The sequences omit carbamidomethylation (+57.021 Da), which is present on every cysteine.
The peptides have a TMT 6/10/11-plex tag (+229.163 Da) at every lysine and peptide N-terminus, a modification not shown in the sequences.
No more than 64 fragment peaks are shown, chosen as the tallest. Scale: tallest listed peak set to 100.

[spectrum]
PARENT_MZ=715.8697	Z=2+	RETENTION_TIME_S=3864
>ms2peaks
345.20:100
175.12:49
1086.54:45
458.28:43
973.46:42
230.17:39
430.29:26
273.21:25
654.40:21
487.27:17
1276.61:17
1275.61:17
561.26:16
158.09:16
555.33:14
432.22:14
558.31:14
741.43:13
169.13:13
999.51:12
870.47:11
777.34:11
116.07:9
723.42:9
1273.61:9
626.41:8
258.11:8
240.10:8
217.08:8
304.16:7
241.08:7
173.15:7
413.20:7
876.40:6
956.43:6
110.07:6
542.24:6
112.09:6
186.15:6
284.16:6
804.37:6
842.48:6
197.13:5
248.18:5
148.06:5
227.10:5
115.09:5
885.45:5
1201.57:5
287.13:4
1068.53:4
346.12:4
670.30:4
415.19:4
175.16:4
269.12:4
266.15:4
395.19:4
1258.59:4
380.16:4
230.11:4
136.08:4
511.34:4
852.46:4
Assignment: DLPVSEQ(deam)QER
Assignment confidence: 0.99
Molecular formula: C57[13C]4H100N15[15N]O23
Cleavages seen: 9 of 9
Protein: 26S proteasome non-ATPase regulatory subunit 13 (PSMD13, Q9UNM6)
Position in protein: 187-196
Peak annotations: y1 = 175.12 | y2 = 304.16 | y3 = 432.22 | y4 = 561.26 | y6 = 777.34 | y7 = 876.40 | y8 = 973.46 | y9 = 1086.54 | b1 = 345.20 | b2 = 458.28 | b3 = 555.33 | b4 = 654.40 | b5 = 741.43 | b6 = 870.47 | y1-NH3 = 158.09 | y2-NH3 = 287.13 | y3-NH3 = 415.19 | y8-NH3 = 956.43 | y9-H2O = 1068.53 | b5-H2O = 723.42 | b6-H2O = 852.46 | a2 = 430.29 | a4 = 626.41 | a6 = 842.48 | int PV-CO = 169.13 | int PV = 197.13 | int SE = 217.08 | int Q(deam)Q-CO = 230.11 | int Q(deam)Q = 258.11 | int PVS-H2O = 266.15 | int PVS = 284.16 | int SEQ(deam) = 346.12 | int PVSE = 413.20 | int PVSEQ(deam) = 542.24 | int PVSEQ(deam)Q = 670.30 | imm(R-NH3) = 112.09 | whole tag = 230.17

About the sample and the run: Sample source (organism): Homo sapiens. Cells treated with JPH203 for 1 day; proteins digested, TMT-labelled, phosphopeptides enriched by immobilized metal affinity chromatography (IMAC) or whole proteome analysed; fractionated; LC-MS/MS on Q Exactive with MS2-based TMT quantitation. Sample conditions: strain: HuCCT1; material: biliary tract cancer cells; extract: whole proteome. Proteins were proteolysed with trypsin. Mass spectrometer used: Q Exactive.